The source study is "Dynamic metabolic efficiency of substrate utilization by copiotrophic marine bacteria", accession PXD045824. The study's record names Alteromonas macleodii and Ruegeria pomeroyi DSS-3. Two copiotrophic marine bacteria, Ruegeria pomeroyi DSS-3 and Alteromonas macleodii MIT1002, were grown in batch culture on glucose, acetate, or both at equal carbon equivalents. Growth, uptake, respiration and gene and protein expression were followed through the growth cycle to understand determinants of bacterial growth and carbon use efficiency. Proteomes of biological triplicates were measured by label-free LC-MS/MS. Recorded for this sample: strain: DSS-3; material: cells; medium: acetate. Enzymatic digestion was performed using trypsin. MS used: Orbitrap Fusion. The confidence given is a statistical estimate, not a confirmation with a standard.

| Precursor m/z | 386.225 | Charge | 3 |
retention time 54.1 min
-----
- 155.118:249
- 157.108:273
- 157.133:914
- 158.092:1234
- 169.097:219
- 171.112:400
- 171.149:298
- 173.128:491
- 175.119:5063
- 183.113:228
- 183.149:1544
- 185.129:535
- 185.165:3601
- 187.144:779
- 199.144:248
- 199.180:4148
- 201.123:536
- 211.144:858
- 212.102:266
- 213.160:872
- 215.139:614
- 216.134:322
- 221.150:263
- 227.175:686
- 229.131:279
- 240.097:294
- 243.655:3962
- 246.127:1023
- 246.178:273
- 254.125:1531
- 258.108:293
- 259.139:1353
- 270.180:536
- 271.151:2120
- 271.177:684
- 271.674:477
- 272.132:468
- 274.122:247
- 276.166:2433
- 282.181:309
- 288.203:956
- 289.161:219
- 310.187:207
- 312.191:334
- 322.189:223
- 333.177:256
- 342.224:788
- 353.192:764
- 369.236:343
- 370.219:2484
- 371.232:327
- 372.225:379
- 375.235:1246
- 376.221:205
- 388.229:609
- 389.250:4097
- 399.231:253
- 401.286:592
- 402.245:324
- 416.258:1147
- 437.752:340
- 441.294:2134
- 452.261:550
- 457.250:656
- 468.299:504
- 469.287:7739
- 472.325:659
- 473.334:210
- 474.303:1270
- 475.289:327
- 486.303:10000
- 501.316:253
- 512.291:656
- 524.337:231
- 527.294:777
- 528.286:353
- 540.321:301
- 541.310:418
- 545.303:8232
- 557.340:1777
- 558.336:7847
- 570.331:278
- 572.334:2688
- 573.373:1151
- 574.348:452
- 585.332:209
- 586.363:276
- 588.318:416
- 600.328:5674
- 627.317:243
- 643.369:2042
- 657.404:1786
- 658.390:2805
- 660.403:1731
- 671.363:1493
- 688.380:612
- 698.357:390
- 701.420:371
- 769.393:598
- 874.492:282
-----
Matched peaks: y1 = 175.119 | y2 = 276.166 | y3 = 389.250 | y4 = 486.303 | y4 2+ = 243.655 | y5 = 557.340 | y6 = 688.380 | b2 = 271.151 | b3 = 370.219 | b4 = 469.287 | b5 = 600.328 | b6 = 671.363 | y1-H2O = 157.108 | y1-NH3 = 158.092 | y2-NH3 = 259.139 | y3-NH3 = 372.225 | b2-NH3 = 254.125 | b3-NH3 = 353.192 | b4-NH3 = 452.261 | a3 = 342.224 | a4 = 441.294 | a5 = 572.334 | a6 = 643.369 | internal AP = 169.097 | internal VV-CO = 171.149 | internal PL-CO = 183.149 | internal LT-CO = 187.144 | internal VV = 199.144 | internal PL = 211.144 | internal LT = 215.139 | internal APL = 282.181 | internal PLT = 312.191
Proposed sequence: NRVVMAPLTR
Confidence: secure
Molecular formula: C49H89N17O13S
Monoisotopic mass: 1155.6546 Da
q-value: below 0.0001
Residues the ladder does not order: N1-R2